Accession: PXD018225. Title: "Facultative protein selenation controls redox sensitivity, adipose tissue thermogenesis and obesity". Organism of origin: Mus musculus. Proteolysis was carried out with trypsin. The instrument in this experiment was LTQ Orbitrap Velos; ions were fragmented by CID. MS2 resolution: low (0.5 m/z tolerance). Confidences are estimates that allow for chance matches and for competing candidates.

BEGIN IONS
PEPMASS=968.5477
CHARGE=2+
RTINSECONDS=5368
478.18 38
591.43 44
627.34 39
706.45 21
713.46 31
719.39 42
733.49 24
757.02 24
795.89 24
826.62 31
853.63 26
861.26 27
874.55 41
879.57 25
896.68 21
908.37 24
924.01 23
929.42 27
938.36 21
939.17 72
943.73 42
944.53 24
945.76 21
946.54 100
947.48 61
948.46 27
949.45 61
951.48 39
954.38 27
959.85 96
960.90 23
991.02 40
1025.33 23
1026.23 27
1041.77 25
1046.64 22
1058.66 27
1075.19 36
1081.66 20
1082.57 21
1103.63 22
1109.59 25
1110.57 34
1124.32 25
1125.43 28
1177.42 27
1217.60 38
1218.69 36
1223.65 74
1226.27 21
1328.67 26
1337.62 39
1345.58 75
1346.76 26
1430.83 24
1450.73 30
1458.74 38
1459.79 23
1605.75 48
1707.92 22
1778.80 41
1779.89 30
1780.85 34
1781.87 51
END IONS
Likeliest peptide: (tmt)-TFIQNNYLNLTLPR, probability 99%
PTMs: a TMT 6/10/11-plex tag on the N-terminus | Calculated monoisotopic mass: 1935.0781 Da | Explained intensity: 37% | Bond coverage: 9 of 13 | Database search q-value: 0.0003 | Taxon: Mus musculus | Residues the ladder does not order: N6-Y7, T11-R14
Interpreted peaks: b2 = 478.18; b3 = 591.43; y6 = 713.46; b4 = 719.39; y7 = 826.62; b6-H2O = 929.42; parent-H2O^2 = 959.85; y9 = 1103.63; b7 = 1110.57; y10 = 1217.60; y10 13C = 1218.69; b8 = 1223.65; y11-NH3 = 1328.67; b9 = 1337.62; y11 = 1345.58; y11 13C = 1346.76; b10 = 1450.73; y12 = 1458.74; y12 13C = 1459.79; y13 = 1605.75